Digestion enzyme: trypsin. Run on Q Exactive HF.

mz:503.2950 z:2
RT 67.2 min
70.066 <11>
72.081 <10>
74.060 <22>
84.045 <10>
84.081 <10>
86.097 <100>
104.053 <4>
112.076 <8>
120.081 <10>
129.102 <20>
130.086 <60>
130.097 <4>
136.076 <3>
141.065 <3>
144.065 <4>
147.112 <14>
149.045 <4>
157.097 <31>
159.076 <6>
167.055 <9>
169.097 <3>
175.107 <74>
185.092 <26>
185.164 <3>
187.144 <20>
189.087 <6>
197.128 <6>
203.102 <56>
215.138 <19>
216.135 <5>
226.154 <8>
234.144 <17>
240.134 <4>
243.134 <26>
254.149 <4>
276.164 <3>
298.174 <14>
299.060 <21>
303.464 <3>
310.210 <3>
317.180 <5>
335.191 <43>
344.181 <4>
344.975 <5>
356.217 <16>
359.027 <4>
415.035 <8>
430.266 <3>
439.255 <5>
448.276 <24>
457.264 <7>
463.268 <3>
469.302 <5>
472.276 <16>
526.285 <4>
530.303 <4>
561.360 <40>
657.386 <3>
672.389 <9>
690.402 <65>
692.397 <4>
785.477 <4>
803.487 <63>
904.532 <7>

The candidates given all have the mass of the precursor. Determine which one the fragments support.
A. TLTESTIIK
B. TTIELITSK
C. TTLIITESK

Answer: B

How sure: firm
Peak annotations:
m/z 147.112: y1 +K
m/z 234.144: y2 +S
m/z 335.191: y3 +T
m/z 448.276: y4 +I
m/z 561.360: y5 +L
m/z 690.402: y6 +E
m/z 803.487: y7 +I
m/z 904.532: y8 +T
m/z 203.102: b2 +TT
m/z 129.102: y1-H2O
m/z 130.086: y1-NH3
m/z 216.135: y2-H2O
m/z 317.180: y3-H2O
m/z 430.266: y4-H2O
m/z 672.389: y6-H2O
m/z 785.477: y7-H2O
m/z 185.092: b2-H2O
m/z 298.174: b3-H2O
m/z 74.060: a1
m/z 175.107: a2
m/z 187.144: TI-CO internal
m/z 189.087: TS internal
m/z 197.128: TI-H2O internal
m/z 215.138: TI internal
m/z 243.134: IE internal
m/z 344.181: TIE internal
m/z 356.217: IEL internal
m/z 457.264: TIEL internal
m/z 469.302: IELI internal
m/z 84.045: Imm-E-H2O
m/z 84.081: Imm-K-NH3
m/z 86.097: Imm-L/I